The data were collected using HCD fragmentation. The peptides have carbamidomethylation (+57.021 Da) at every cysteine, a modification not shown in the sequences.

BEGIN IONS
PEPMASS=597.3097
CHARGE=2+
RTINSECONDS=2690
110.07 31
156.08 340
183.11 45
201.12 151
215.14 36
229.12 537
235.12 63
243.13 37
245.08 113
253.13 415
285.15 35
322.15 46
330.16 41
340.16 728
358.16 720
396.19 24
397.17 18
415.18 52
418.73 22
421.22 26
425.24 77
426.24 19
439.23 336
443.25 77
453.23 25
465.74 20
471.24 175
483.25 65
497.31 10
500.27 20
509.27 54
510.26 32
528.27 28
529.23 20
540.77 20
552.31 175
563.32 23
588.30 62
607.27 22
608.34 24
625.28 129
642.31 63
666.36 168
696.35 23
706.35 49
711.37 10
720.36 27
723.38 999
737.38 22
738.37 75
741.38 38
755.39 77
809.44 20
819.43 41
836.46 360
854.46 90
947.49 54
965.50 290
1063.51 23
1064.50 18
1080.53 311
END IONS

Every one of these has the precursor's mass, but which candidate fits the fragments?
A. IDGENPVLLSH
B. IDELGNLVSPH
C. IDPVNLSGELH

Candidate B, IDELGNLVSPH. For the b and y ions, the match counts are 8 for A, 20 for B and 7 for C.

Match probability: 99%
Labelled peaks:
immonium H: 110.07
y(1)+: 156.08
a(2)+: 201.12
int. EL-CO: 215.14
b(2)+: 229.12
y(2)-H2O+: 235.12
int. EL: 243.13
int. DE: 245.08
y(2)+: 253.13
int. LGN: 285.15
y(3)-H2O+: 322.15
a(3)+: 330.16
y(3)+: 340.16
b(3)+: 358.16
int. DELG: 415.18
y(8)++: 418.73
y(4)-H2O+: 421.22
y(4)+: 439.23
a(4)+: 443.25
b(4)-H2O+: 453.23
b(4)+: 471.24
y(9)++: 483.25
a(5)+: 500.27
b(5)-H2O+: 510.26
b(5)+: 528.27
y(10)++: 540.77
y(5)+: 552.31
p-H2O++: 588.30
b(6)-NH3+: 625.28
b(6)+: 642.31
y(6)+: 666.36
y(7)-NH3+: 706.35
y(7)+: 723.38
b(7)-H2O+: 737.38
b(7)-NH3+: 738.37
b(7)+: 755.39
y(8)-NH3+: 819.43
y(8)+: 836.46
b(8)+: 854.46
y(9)-H2O+: 947.49
y(9)+: 965.50
y(10)-NH3+: 1063.51
y(10)+: 1080.53